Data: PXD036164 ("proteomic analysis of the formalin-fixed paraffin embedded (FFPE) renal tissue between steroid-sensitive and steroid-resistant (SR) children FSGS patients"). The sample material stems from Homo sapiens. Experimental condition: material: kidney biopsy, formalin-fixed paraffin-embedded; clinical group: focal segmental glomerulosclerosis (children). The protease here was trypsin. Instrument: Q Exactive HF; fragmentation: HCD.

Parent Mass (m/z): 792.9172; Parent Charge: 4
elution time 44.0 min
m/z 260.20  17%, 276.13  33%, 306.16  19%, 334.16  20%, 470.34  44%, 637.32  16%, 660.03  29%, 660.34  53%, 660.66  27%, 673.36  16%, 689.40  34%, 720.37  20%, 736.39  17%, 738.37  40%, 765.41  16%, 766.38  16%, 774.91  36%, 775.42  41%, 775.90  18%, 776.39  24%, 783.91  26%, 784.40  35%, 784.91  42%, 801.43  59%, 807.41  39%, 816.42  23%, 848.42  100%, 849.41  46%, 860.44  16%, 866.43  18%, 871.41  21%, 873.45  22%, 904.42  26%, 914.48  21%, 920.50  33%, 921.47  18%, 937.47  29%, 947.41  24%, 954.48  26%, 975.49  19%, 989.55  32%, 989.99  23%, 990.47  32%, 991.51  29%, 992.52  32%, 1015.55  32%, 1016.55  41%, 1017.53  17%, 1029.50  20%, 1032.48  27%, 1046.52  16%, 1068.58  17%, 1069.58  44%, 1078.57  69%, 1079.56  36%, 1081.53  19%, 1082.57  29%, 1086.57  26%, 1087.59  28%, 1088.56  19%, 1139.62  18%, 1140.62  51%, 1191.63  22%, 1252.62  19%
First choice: no peptide assigned